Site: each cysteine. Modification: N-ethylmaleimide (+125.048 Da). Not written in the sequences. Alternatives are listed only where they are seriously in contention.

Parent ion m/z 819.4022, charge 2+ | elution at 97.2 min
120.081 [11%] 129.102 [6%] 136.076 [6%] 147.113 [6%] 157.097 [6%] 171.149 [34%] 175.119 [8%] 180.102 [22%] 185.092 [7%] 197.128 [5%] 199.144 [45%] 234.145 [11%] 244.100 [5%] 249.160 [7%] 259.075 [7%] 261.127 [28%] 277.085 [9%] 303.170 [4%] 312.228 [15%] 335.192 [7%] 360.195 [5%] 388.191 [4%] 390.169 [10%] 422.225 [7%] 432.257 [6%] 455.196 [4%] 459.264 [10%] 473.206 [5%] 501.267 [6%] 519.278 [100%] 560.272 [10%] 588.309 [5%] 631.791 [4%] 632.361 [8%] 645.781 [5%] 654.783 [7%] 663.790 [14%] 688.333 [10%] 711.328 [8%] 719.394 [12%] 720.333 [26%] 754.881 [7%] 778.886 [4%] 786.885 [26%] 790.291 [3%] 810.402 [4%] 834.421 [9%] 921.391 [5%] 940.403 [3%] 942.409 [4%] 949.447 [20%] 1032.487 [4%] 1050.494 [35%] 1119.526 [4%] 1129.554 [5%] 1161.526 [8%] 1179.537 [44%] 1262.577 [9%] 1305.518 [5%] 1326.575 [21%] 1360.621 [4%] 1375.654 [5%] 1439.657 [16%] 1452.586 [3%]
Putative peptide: VVLM(+15.99)ETDDSLPSTSK
Estimated confidence: high, 99%
Modified residues: oxidation on M4; Backbone bonds with an ion: 13 of 14; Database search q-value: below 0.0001
Fragment assignments:
y1-H2O	129.102
y1	147.113
int PS-CO	157.097
a2	171.149
int PS	185.092
b2	199.144
y2	234.145
int M(+15.99)E-H2O	259.075
int LM(+15.99)	261.127
int M(+15.99)E	277.085
b3	312.228
y3	335.192
int VLM(+15.99)	360.195
int LM(+15.99)E	390.169
y4	422.225
b4	459.264
y5-H2O	501.267
y5	519.278
b5	588.309
y12-CH4SO++	631.791
y6	632.361
y12-H2O++	654.783
y12++	663.790
y13-CH4SO++	688.333
y13-H2O++	711.328
y7	719.394
y13++	720.333
precursor-H2O++	810.402
y8	834.421
y9	949.447
y10-H2O	1032.487
y10	1050.494
b10	1119.526
y11-H2O	1161.526
y11	1179.537
y12-CH4SO	1262.577
y12	1326.575
y13-CH4SO	1375.654
y13	1439.657

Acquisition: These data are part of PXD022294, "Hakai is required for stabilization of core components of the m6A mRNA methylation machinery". Taxon: Drosophila melanogaster. The protease here was trypsin. Fragment spectra were generated by HCD and measured on Q Exactive Plus.